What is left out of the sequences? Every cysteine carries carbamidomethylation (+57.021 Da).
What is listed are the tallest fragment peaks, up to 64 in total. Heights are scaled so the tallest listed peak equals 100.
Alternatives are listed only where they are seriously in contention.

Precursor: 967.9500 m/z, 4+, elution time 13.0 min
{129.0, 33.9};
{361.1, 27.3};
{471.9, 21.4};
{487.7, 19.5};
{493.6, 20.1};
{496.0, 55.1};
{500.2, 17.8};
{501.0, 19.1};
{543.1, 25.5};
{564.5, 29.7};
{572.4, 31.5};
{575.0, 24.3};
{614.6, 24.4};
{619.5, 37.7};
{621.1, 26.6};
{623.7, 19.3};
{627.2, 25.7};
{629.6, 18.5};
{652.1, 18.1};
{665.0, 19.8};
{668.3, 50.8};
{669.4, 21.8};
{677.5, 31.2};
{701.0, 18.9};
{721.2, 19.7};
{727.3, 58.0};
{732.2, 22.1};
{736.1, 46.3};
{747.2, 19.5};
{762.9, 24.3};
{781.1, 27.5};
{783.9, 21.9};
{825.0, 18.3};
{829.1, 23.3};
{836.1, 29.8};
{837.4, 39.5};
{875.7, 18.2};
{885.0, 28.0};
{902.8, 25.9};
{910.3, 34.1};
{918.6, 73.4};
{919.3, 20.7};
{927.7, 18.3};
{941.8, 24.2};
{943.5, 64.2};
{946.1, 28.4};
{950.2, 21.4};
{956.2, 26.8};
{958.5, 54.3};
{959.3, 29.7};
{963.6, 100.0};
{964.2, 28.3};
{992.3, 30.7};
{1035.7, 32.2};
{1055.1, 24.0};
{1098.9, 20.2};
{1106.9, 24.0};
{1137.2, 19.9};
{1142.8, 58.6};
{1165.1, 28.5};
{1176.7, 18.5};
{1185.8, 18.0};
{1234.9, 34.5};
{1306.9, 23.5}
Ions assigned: {"665.0": "y_13++", "992.3": "y_19++", "1035.7": "y_20++ +S", "829.1": "y_24+++", "1306.9": "y_25++ +Q", "943.5": "b_8", "572.4": "b_10++ +SL", "129.0": "y_1-H2O", "361.1": "y_4-NH3", "1142.8": "y_32+++ or y_22++", "963.6": "prec-H2O++++"}
First choice: DNLTPHQHSLLQSLSQSQSQSHSHAHSTDSSQSGSK [strong, 90%]
Modified residues: none
Elemental formula: C156H246N54O62
Monoisotopic mass: 3867.7757 Da
Mass error: -1.2 ppm
Share of listed intensity explained: 23%
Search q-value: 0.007
Source protein: LD26007p (meso18E, Q9V3Z3)
Position in protein: 157-192
Taxon: Drosophila melanogaster
Precursor neutral mass: 3867.771 Da
Stretches of unproven order: D1-H8, S9-L10, S13-Q16, Q18-S23, H24-K36

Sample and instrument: Species listed for the study: Drosophila melanogaster and Homo sapiens. The study identifies INTS13 germline variants in families with an oral-facial-digital ciliopathy and tests how they affect Integrator complex assembly. These runs are affinity pull-downs from nuclear extracts of S2 cells expressing tagged wild-type INTS13, the two patient-derived INTS13 variants, or INTS15, compared with control pull-downs, to identify co-purifying Integrator subunits. Sample details: strain: S2. Proteolysis: trypsin. Acquisition instrument: Orbitrap Fusion. Expect fragment mass errors of up to 0.5 m/z.